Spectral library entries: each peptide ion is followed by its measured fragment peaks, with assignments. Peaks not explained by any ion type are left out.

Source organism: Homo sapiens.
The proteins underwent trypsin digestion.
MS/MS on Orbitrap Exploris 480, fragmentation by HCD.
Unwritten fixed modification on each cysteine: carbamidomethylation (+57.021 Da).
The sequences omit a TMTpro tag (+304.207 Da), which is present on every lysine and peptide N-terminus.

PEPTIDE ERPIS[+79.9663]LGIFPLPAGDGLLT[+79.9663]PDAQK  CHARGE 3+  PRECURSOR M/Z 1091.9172
862.50[100] y5,451.32[45] y1,1299.78[37] b9-H3PO4,
755.46[34] b11-H3PO4^2+,945.53[34] y6-H3PO4,120.08[29] imm(F),
879.49[26] b13-H2O^2+,341.15[26] internal PAGD,579.38[25] y2,
1509.91[25] b11-H3PO4,226.12[22] internal PAG,1058.62[21] y7-H3PO4,
1152.71[21] b8-H3PO4,590.36[20] b2,698.92[19] b10-H3PO4^2+,
576.86[16] b8-H3PO4^2+,765.44[16] y4,869.52[15] b5-H3PO4,
784.93[14] y13-H3PO4^2+,529.81[14] y7-H3PO4^2+,305.21[13] whole tag,
431.75[13] y5^2+,520.32[12] b7-H3PO4^2+,213.09[11] internal PD,
1228.72[11] y9-H3PO4,1039.63[11] b7-H3PO4,511.25[11] internal PAGDGL,
435.26[10] b5-H3PO4^2+,1568.86[10] y13-H3PO4,954.03[10] b16-H3PO4^2+
Confidence: probable, 90%

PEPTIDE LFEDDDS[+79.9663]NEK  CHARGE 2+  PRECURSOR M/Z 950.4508
901.46[100] precursor-H3PO4^2+,418.30[84] b1,451.32[72] y1,
305.21[62] whole tag,809.44[44] b4,694.41[43] b3,
878.45[41] y5-H3PO4,565.37[33] b2,924.46[32] b5,
1108.51[32] b7-H3PO4,1039.49[29] b6,390.30[26] a1,
763.42[26] y4-H3PO4,580.36[23] y2,993.48[21] y6-H3PO4,
1384.62[20] y9-H3PO4,781.44[13] a4,1351.60[11] b9-H3PO4,
120.08[11] imm(F),1237.56[10] y8-H3PO4,861.41[9] y4,
666.41[8] a3,562.35[8] y2-H2O,1222.55[7] b8-H3PO4,
896.47[6] a5,537.37[6] a2
Confidence: secure, 99%

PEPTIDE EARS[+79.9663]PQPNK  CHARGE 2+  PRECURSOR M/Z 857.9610
808.97[100] precursor-H3PO4^2+,730.42[44] b4-H3PO4,662.41[30] y3,
887.53[18] y5,305.21[9] whole tag,661.40[9] b3,
451.32[7] y1,434.26[6] b1,1053.50[4] b6,
592.35[4] y8-H3PO4^2+,955.53[4] b6-H3PO4,505.29[3] b2,
1166.62[3] b8-H3PO4,1183.69[3] y8-H3PO4
Confidence: secure, 99%

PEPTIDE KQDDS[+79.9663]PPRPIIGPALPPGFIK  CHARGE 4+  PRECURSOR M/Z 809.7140
451.32[100] y1,481.80[97] y6^2+,865.55[58] y5,
564.40[51] y2,962.60[32] y6,768.49[30] y4,
1032.60[29] b14-H3PO4^2+ isotope,1164.65[27] b5-H3PO4,120.08[26] imm(F),
433.28[25] y5^2+,582.83[23] b5-H3PO4^2+,1089.14[21] b15-H3PO4^2+ isotope,
1032.10[14] b14-H3PO4^2+,721.39[14] b14^3+ isotope,302.15[14] internal PGF,
1095.63[13] b4,155.08[13] internal GP,1081.58[13] b14^2+ isotope,
1088.64[11] b15-H3PO4^2+,711.48[11] y3,548.32[10] b4^2+,
305.21[10] whole tag,980.60[8] b3,399.20[8] internal PPGF,
721.06[7] b14^3+,1081.09[7] b14^2+,737.52[6] b1
Confidence: secure, 99%